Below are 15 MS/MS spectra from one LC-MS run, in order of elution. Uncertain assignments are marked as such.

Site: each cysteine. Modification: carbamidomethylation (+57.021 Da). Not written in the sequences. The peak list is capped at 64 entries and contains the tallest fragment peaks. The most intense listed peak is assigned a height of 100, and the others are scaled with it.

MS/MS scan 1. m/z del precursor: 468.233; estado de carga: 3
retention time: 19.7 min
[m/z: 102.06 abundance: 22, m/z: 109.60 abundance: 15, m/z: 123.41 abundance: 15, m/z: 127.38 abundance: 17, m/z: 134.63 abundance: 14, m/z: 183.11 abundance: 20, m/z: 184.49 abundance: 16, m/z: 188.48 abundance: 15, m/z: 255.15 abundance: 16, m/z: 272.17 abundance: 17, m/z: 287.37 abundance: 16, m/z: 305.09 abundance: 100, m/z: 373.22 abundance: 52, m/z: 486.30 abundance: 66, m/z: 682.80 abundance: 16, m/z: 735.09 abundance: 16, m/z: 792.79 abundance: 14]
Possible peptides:
1) QVSAEADSEITPR (0.90)
Fragment ions: 272.17 (y2) | 373.22 (y3) | 486.30 (y4) | 255.15 (y2-NH3) | 102.06 (imm(E))

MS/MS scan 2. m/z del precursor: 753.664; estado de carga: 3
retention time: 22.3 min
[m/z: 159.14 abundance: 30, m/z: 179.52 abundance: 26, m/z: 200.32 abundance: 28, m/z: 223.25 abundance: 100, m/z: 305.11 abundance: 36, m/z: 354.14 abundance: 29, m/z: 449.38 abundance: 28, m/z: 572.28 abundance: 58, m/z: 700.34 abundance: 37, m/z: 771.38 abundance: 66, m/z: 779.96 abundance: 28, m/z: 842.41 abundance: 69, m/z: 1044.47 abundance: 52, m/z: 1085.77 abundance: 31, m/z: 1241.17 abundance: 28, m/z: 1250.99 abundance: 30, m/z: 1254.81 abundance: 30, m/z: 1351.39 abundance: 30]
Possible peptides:
1) ATSGM(+15.99)GSHAGVNESDAAQSFYR (0.60)
Fragment ions: 572.28 (y4) | 700.34 (y5) | 771.38 (y6) | 842.41 (y7) | 1044.47 (y9)

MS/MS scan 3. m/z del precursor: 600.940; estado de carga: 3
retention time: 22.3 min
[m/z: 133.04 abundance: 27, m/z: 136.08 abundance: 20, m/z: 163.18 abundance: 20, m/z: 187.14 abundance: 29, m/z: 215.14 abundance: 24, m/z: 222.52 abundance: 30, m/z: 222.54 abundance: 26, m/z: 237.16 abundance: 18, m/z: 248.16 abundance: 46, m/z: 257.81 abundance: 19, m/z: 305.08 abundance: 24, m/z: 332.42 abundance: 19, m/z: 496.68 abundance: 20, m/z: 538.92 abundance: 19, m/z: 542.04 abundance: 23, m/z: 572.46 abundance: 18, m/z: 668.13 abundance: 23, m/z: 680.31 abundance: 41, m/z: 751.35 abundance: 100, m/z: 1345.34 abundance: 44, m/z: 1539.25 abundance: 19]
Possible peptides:
1) LTCLSNM(+15.99)DVASESETK (0.90)
Fragment ions: 248.16 (y2) | 680.31 (y6) | 751.35 (y7) | 215.14 (b2) | 187.14 (a2) | 133.04 (imm(C(cam)))

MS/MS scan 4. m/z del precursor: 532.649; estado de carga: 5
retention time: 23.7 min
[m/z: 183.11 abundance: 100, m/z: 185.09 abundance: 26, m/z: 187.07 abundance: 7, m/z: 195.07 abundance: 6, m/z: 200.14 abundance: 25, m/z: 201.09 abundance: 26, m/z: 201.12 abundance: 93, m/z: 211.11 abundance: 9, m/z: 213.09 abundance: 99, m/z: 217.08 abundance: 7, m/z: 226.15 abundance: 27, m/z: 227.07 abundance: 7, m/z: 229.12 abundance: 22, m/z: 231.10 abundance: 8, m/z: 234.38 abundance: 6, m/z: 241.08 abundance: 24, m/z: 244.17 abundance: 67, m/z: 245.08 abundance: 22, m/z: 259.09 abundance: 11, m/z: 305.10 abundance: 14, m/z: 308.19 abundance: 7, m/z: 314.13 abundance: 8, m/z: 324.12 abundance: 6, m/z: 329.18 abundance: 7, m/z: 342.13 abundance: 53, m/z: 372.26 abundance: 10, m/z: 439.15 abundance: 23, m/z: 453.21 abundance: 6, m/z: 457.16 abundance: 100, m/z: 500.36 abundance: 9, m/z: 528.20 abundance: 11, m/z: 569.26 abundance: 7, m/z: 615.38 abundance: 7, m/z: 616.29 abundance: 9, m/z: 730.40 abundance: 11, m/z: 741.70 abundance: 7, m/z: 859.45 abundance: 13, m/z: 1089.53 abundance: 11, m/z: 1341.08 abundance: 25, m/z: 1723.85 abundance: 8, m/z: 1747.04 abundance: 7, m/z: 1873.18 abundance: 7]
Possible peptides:
1) EVPDEDAEEEAKEVTEEDDKKPK (0.90)
Fragment ions: 244.17 (y2) | 372.26 (y3) | 500.36 (y4) | 615.38 (y5) | 308.19 (y5 2+) | 859.45 (y7) | 229.12 (b2) | 226.15 (y2-H2O) | 211.11 (b2-H2O) | 201.12 (a2) | 324.12 (internal PDE-H2O) | 329.18 (internal EAK) | 342.13 (internal PDE) | 457.16 (internal PDED) | 528.20 (internal PDEDA)

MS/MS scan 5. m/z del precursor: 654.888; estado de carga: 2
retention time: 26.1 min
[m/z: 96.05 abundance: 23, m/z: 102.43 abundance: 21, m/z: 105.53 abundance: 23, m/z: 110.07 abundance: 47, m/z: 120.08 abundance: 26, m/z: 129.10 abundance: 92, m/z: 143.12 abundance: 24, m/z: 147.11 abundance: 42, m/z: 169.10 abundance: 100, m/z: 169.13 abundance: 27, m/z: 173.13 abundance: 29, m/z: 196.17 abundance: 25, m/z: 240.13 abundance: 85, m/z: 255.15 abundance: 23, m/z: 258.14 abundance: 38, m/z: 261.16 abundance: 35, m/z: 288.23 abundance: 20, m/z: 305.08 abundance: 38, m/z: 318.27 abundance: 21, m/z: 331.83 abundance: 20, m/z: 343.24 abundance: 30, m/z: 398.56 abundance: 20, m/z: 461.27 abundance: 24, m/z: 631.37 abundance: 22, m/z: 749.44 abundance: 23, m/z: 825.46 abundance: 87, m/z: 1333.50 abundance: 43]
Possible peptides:
1) VTGLIGHAVSLNK (0.99)
Fragment ions: 147.11 (y1) | 261.16 (y2) | 461.27 (y4) | 631.37 (y6) | 825.46 (y8) | 258.14 (b3) | 749.44 (b8) | 129.10 (y1-H2O) | 240.13 (b3-H2O) | 173.13 (a2) | 110.07 (imm(H))

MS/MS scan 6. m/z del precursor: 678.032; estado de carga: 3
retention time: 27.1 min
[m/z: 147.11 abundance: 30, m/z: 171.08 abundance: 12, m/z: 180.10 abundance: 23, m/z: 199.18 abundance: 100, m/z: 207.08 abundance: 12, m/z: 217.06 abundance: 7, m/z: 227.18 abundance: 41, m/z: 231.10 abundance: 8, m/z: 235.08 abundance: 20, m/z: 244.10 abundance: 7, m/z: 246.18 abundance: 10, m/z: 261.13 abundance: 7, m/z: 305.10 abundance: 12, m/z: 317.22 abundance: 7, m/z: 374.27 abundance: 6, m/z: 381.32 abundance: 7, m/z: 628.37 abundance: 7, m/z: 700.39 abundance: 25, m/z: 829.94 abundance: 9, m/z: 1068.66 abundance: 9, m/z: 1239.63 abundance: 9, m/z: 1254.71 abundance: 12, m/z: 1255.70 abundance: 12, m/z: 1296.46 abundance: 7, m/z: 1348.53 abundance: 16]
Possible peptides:
1) LLM(+15.99)SSTEGEVLRPGTQAVK (0.90)
Fragment ions: 147.11 (y1) | 246.18 (y2) | 317.22 (y3) | 700.39 (y7) | 1068.66 (y10) | 1254.71 (y12) | 829.94 (y16 2+) | 227.18 (b2) | 199.18 (a2) | 231.10 (internal TE) | 261.13 (internal LM(+15.99))

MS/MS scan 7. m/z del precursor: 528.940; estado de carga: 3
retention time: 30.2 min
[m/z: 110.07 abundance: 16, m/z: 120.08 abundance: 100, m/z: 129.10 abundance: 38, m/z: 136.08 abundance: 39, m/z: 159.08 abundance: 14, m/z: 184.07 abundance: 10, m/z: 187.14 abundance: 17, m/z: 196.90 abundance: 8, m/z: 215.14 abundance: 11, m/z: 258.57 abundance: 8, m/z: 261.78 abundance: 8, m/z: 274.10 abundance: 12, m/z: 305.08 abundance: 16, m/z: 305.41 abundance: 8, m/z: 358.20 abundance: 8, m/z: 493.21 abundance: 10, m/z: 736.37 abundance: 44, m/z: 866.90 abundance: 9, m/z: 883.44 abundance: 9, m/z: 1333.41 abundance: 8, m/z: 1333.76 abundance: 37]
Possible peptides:
1) TGDTLLTFPGSHNPK (0.90)
Fragment ions: 358.20 (y3) | 736.37 (y7) | 883.44 (y8) | 159.08 (b2) | 274.10 (b3) | 129.10 (y1-H2O) | 187.14 (internal TL-CO) | 215.14 (internal TL) | 493.21 (internal PGSHN) | 110.07 (imm(H)) | 120.08 (imm(F))

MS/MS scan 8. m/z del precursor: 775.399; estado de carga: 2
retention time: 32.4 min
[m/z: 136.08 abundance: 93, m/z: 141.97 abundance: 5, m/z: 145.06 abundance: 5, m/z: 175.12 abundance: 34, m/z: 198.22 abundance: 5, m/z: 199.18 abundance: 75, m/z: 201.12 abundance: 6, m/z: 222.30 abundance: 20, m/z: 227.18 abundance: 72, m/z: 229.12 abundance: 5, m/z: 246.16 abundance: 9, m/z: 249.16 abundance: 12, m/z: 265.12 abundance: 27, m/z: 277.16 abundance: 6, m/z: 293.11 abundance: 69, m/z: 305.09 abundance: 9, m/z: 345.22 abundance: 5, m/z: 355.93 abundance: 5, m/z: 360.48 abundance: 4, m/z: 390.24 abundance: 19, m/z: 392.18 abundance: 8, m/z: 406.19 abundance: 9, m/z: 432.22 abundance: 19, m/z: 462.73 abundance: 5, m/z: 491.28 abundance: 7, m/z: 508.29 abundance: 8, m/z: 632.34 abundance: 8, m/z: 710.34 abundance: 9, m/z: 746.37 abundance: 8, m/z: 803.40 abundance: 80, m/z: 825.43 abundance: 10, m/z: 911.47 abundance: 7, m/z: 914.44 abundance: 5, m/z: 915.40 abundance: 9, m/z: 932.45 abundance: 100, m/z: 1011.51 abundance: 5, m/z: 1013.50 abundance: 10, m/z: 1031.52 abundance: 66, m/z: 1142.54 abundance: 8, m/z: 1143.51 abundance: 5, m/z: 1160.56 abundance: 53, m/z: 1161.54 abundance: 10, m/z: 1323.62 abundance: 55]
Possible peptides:
1) LLYEVEGNTVQER (0.99)
Fragment ions: 175.12 (y1) | 432.22 (y3) | 632.34 (y5) | 746.37 (y6) | 803.40 (y7) | 932.45 (y8) | 1031.52 (y9) | 1160.56 (y10) | 1323.62 (y11) | 227.18 (b2) | 390.24 (b3) | 914.44 (y8-H2O) | 915.40 (y8-NH3) | 1013.50 (y9-H2O) | 1142.54 (y10-H2O) | 1143.51 (y10-NH3) | 710.34 (y12-NH3 2+) | 199.18 (a2) | 201.12 (internal TV) | 229.12 (internal EV) | 249.16 (internal LY-CO) | 265.12 (internal YE-CO) | 277.16 (internal LY) | 293.11 (internal YE) | 392.18 (internal YEV) | 136.08 (imm(Y))

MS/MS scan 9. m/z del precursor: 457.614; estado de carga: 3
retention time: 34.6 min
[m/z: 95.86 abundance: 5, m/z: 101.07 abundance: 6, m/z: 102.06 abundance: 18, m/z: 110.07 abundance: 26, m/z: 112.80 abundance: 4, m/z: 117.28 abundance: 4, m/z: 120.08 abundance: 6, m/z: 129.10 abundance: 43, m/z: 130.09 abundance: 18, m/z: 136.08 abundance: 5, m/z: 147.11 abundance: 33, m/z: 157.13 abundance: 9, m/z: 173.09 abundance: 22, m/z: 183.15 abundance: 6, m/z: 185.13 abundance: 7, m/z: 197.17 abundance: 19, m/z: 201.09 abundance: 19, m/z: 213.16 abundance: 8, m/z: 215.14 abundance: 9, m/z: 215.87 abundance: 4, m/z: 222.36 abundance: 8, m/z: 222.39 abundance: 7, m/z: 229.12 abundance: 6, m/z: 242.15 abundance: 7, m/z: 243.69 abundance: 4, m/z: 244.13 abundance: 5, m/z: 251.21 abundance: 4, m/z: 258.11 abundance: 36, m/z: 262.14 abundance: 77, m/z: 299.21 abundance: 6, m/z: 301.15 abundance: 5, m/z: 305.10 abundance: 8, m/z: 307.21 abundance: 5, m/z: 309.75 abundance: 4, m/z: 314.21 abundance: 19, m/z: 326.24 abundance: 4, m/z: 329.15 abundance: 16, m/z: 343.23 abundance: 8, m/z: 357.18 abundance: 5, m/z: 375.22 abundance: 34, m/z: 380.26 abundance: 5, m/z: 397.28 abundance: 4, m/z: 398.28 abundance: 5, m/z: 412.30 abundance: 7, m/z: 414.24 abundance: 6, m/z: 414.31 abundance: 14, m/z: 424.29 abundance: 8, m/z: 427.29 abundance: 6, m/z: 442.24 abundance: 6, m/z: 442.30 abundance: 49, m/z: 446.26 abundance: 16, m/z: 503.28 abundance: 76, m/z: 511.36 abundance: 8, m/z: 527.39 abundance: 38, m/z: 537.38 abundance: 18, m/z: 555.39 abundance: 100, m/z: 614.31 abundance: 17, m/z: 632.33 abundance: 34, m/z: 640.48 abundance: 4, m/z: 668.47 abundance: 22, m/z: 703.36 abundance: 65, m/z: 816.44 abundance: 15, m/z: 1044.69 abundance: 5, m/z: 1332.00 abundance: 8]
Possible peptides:
1) KTIVIIAEGALDK (0.99)
Fragment ions: 147.11 (y1) | 262.14 (y2) | 375.22 (y3) | 446.26 (y4) | 503.28 (y5) | 632.33 (y6) | 703.36 (y7) | 816.44 (y8) | 343.23 (b3) | 442.30 (b4) | 555.39 (b5) | 668.47 (b6) | 129.10 (y1-H2O) | 130.09 (y1-NH3) | 244.13 (y2-H2O) | 614.31 (y6-H2O) | 424.29 (b4-H2O) | 537.38 (b5-H2O) | 414.31 (a4) | 527.39 (a5) | 640.48 (a6) | 157.13 (internal IA-CO) | 173.09 (internal AE-CO) | 185.13 (internal IA) | 201.09 (internal AE) | 213.16 (internal IV) | 215.14 (internal TI) | 229.12 (internal LD) | 242.15 (internal GAL) | 258.11 (internal AEG) | 314.21 (internal TIV) | 326.24 (internal IVI) | 329.15 (internal AEGA) | 357.18 (internal GALD) | 397.28 (internal VIIA) | 427.29 (internal TIVI) | 102.06 (imm(E))

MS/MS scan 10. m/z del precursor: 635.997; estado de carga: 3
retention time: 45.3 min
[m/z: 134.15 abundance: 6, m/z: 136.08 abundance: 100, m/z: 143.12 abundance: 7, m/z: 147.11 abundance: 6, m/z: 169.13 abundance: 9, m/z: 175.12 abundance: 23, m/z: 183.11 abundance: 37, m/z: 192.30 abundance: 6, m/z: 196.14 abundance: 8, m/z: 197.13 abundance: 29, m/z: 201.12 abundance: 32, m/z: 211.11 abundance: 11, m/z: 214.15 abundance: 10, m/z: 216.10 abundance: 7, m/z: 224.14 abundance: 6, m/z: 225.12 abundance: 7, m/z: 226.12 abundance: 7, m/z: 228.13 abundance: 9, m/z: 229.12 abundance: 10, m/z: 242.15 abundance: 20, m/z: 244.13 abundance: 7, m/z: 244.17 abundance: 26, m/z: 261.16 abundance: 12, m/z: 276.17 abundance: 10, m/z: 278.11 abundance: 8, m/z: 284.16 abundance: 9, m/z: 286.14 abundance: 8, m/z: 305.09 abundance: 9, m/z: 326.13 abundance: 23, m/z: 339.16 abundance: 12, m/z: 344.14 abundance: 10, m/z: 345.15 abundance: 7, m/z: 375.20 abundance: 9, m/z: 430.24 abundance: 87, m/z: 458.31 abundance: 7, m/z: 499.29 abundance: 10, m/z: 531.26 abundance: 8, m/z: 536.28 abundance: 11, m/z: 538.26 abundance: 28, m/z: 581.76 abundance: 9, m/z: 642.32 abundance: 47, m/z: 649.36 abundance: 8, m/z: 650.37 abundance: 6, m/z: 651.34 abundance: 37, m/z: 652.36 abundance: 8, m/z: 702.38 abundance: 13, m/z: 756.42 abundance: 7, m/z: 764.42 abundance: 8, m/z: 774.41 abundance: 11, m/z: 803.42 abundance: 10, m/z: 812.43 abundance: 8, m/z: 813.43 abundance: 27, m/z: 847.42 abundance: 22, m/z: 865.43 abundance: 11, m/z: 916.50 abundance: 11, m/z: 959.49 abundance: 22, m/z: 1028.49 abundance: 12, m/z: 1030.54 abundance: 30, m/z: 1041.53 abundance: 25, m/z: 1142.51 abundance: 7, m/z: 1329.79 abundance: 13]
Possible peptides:
1) LVHADLSEYNILYNNK (0.99)
Fragment ions: 147.11 (y1) | 261.16 (y2) | 375.20 (y3) | 538.26 (y4) | 651.34 (y5) | 764.42 (y6) | 1041.53 (y8) | 847.42 (y14 2+) | 536.28 (b5) | 649.36 (b6) | 865.43 (b8) | 1028.49 (b9) | 244.13 (y2-NH3) | 136.08 (imm(Y))
Probably mixed in: QLNLTEDGLLR, charge 2, m/z 636.35; its peaks: 175.12 (y1) | 242.15 (b2) | 458.31 (y4) | 702.38 (y6) | 803.42 (y7) | 1030.54 (y9)

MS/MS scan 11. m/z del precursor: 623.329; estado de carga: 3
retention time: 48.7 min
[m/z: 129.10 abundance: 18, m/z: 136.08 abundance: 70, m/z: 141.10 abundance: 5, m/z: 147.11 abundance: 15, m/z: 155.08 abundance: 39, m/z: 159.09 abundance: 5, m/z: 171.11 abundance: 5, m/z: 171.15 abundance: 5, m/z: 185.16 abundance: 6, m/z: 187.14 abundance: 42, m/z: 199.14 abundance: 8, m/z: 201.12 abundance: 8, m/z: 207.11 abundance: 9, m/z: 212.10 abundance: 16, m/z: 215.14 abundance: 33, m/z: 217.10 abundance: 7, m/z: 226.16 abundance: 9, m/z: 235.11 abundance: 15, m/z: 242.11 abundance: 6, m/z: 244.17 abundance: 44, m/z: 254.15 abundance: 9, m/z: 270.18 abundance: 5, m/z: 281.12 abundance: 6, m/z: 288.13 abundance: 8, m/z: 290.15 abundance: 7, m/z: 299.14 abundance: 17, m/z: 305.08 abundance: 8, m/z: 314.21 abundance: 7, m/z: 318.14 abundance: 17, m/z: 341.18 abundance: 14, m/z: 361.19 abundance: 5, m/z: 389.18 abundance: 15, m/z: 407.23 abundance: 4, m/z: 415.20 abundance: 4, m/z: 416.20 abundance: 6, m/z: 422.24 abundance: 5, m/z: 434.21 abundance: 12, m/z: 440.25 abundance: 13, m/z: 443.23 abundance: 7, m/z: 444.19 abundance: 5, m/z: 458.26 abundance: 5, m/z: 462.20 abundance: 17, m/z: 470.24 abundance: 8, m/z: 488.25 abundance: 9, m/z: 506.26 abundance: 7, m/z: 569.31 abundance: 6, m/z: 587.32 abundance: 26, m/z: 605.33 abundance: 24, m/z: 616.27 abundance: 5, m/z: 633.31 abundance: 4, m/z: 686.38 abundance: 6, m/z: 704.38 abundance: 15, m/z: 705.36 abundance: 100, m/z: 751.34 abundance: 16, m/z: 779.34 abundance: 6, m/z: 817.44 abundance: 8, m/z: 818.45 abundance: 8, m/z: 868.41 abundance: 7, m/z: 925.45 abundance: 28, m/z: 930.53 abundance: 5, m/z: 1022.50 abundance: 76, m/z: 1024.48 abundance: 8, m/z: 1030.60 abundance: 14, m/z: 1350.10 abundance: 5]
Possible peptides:
1) FSATVVVAAPGYPNSYPK (0.99)
Fragment ions: 147.11 (y1) | 244.17 (y2) | 407.23 (y3) | 705.36 (y6) | 868.41 (y7) | 925.45 (y8) | 1022.50 (y9) | 817.44 (y16 2+) | 235.11 (b2) | 506.26 (b5) | 605.33 (b6) | 129.10 (y1-H2O) | 226.16 (y2-H2O) | 217.10 (b2-H2O) | 288.13 (b3-H2O) | 389.18 (b4-H2O) | 488.25 (b5-H2O) | 587.32 (b6-H2O) | 686.38 (b7-H2O) | 207.11 (a2) | 155.08 (internal PG) | 171.11 (internal VA) | 171.15 (internal VV-CO) | 199.14 (internal VV) | 201.12 (internal TV) | 212.10 (internal PN) | 270.18 (internal VVA) | 281.12 (internal PNS-H2O) | 299.14 (internal PNS) | 318.14 (internal PGY) | 415.20 (internal PGYP) | 462.20 (internal YPNS) | 616.27 (internal PGYPNS) | 136.08 (imm(Y))

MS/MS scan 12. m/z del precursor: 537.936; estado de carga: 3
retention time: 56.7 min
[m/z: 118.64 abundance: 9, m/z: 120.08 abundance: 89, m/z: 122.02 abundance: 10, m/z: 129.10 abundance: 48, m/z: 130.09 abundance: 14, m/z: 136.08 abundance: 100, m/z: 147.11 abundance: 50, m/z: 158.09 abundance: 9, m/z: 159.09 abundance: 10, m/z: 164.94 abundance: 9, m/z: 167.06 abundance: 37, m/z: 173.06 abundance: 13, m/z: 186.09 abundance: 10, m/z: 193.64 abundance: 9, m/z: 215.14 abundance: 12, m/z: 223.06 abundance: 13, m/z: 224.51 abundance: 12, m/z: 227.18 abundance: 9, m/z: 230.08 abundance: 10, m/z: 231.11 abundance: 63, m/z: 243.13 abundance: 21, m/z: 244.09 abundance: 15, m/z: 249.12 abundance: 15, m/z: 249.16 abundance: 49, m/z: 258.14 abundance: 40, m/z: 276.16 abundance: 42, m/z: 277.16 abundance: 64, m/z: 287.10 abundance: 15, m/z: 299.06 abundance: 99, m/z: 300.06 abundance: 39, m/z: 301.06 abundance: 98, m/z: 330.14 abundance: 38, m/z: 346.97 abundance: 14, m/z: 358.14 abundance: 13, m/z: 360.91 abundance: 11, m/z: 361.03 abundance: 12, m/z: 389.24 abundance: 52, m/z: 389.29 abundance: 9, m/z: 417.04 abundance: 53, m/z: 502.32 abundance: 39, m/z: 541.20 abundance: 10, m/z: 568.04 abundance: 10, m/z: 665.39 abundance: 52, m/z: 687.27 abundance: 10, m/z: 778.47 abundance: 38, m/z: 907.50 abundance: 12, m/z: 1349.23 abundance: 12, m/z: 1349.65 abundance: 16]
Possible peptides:
1) EFAGDNAELYLLEK (0.99)
Fragment ions: 147.11 (y1) | 276.16 (y2) | 389.24 (y3) | 502.32 (y4) | 665.39 (y5) | 778.47 (y6) | 129.10 (y1-H2O) | 130.09 (y1-NH3) | 258.14 (y2-H2O) | 330.14 (b3-H2O) | 687.27 (b7-H2O) | 249.12 (a2) | 173.06 (internal GD) | 215.14 (internal EL-CO) | 227.18 (internal LL) | 230.08 (internal DN) | 243.13 (internal EL) | 244.09 (internal AGD) | 249.16 (internal LY-CO) | 277.16 (internal LY) | 287.10 (internal GDN) | 120.08 (imm(F)) | 136.08 (imm(Y))

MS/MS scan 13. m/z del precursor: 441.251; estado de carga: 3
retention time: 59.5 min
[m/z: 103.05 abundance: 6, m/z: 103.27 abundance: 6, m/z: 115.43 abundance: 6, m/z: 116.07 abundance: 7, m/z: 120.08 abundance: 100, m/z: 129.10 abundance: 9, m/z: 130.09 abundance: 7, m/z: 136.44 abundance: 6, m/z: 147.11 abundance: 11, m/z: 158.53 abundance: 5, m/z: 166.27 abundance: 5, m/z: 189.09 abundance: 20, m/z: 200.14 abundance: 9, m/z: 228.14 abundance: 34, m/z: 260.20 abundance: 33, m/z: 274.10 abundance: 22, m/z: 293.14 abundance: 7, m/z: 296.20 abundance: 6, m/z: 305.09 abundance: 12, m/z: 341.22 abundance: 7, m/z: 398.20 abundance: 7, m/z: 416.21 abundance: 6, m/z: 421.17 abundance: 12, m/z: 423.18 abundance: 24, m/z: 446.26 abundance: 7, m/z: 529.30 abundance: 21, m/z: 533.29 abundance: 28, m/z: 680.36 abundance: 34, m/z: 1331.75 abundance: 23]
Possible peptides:
1) STLNLLFSGEIK (0.99)
Fragment ions: 147.11 (y1) | 260.20 (y2) | 446.26 (y4) | 533.29 (y5) | 680.36 (y6) | 189.09 (b2) | 416.21 (b4) | 529.30 (b5) | 129.10 (y1-H2O) | 130.09 (y1-NH3) | 398.20 (b4-H2O) | 200.14 (internal LN-CO) | 228.14 (internal LN) | 274.10 (internal SGE) | 341.22 (internal LNL) | 421.17 (internal FSGE) | 120.08 (imm(F))

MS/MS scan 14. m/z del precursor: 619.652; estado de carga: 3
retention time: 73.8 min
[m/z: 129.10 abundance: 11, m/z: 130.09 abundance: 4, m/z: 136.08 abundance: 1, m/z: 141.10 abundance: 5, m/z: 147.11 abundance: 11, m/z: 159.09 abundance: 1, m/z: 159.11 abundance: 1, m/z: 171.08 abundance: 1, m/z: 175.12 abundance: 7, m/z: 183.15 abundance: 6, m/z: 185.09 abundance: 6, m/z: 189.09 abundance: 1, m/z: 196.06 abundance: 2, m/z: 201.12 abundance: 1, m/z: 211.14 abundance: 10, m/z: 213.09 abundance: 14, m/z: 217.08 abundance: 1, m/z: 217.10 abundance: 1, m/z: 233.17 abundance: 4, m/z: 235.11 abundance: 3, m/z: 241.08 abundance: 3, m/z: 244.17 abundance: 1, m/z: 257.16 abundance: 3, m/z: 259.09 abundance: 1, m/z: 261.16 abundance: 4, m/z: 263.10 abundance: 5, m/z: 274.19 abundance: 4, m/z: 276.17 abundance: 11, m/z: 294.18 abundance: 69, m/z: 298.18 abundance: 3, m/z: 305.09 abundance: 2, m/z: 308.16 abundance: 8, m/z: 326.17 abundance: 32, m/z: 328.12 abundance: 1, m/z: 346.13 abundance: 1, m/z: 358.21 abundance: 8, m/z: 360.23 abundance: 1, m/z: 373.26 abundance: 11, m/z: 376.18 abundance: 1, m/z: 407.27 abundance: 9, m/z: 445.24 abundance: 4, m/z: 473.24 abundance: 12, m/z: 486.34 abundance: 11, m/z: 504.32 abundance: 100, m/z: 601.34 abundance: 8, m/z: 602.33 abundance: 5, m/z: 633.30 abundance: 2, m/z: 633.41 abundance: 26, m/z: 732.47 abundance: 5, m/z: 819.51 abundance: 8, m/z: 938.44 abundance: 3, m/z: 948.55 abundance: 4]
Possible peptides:
1) FDLSTSEEESVFLVVR (0.99)
Fragment ions: 175.12 (y1) | 274.19 (y2) | 373.26 (y3) | 486.34 (y4) | 633.41 (y5) | 732.47 (y6) | 819.51 (y7) | 948.55 (y8) | 263.10 (b2) | 376.18 (b3) | 257.16 (y2-NH3) | 235.11 (a2)

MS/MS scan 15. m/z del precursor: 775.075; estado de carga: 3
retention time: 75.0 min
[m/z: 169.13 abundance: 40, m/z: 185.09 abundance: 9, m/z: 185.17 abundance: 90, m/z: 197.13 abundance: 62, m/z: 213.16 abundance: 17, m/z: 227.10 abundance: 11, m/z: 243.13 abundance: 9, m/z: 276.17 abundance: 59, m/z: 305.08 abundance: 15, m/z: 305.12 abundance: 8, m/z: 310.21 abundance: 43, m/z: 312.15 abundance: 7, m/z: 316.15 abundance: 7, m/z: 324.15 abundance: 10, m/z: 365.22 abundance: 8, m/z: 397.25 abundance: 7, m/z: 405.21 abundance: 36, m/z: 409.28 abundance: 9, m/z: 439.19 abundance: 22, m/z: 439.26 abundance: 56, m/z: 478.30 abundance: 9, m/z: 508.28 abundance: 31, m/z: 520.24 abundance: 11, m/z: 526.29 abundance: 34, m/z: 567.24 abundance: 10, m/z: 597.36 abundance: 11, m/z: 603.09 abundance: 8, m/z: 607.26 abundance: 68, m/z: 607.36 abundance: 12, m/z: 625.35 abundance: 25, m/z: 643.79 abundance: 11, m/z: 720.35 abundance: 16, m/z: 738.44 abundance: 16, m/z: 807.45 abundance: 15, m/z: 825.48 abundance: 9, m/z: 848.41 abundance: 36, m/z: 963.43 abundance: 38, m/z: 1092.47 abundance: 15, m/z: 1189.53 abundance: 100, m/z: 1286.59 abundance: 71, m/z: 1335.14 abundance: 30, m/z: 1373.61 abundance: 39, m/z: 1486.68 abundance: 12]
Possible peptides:
1) VIPVLESVLSPPEDQLSDETR (0.99)
Fragment ions: 276.17 (y2) | 405.21 (y3) | 520.24 (y4) | 607.26 (y5) | 720.35 (y6) | 848.41 (y7) | 963.43 (y8) | 1092.47 (y9) | 1189.53 (y10) | 1286.59 (y11) | 643.79 (y11 2+) | 1373.61 (y12) | 1486.68 (y13) | 213.16 (b2) | 310.21 (b3) | 409.28 (b4) | 738.44 (b7) | 185.17 (a2) | 169.13 (internal PV-CO) | 185.09 (internal SP) | 197.13 (internal PV) | 227.10 (internal PE) | 243.13 (internal LE) | 316.15 (internal ESV) | 324.15 (internal PPE) | 397.25 (internal VLSP) | 439.26 (internal PVLE) | 526.29 (internal PVLES) | 567.24 (internal PPEDQ) | 625.35 (internal PVLESV)

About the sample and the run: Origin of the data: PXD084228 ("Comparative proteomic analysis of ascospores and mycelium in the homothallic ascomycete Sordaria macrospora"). Species: Sordaria macrospora. The study compares the proteomes of wild-type Sordaria macrospora sexual spores (ascospores) and vegetative mycelium to understand spore stress resistance. Three biological replicates per stage were analysed by label-free quantitative LC-MS after gel fractionation of each sample. Conditions of this sample: genotype: wild type; medium: SWG medium. The proteins underwent trypsin digestion. Mass spectrometer Q Exactive HF, fragmentation HCD.